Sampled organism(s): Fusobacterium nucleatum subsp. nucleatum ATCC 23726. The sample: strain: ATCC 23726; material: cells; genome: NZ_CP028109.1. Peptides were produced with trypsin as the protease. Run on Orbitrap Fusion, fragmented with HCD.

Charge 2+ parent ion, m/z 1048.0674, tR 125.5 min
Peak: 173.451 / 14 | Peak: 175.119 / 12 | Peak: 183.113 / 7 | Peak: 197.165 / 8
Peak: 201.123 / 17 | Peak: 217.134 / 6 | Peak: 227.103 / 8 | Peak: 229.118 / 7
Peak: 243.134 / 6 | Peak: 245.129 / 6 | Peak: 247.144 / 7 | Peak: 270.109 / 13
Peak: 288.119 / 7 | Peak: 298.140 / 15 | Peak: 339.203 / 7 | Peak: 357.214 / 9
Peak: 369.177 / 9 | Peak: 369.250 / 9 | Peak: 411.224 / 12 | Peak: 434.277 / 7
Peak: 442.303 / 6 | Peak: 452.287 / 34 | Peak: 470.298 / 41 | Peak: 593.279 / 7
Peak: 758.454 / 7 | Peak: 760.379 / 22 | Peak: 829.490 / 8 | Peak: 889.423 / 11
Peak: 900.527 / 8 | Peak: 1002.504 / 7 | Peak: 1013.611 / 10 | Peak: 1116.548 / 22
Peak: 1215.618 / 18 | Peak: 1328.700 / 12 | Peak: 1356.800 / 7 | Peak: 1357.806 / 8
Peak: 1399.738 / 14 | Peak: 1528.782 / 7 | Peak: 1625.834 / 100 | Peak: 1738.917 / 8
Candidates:
  EVKLPEALVNIEGFAFYR (high, 99%)
Modifications: none | Formula: C99H151N23O27 | Calculated monoisotopic mass: 2094.1150 Da | Matched intensity: 73% | Bonds covered: 12 of 17 | From protein: Leucine-rich repeat domain-containing protein (HMPREF0397_0753, D5RC18) | Taxon: Fusobacterium nucleatum | Precursor neutral mass: 2094.120 Da | Order taken from the database: E1-V2, G13-Y17
Peak identities:
175.12 y1
201.12 a2
227.10 int(PE)
229.12 b2
243.13 int(IE)
298.14 int(PEA)
339.20 b3-H2O
357.21 b3
411.22 int(LPEA)
442.30 a4
452.29 b4-H2O
470.30 b4
760.38 y6
889.42 y7
1002.50 y8
1116.55 y9
1215.62 y10
1328.70 y11
1399.74 y12
1528.78 y13
1625.83 y14
1738.92 y15
Probable co-eluting peptide: IGSYSMIGGASAVSQDVC[+57.0215]PFVLAAGNTVVLR (3+, m/z 1047.20): y7 758.45, y8 829.49, y9 900.53, y10 1013.61, y13 1356.80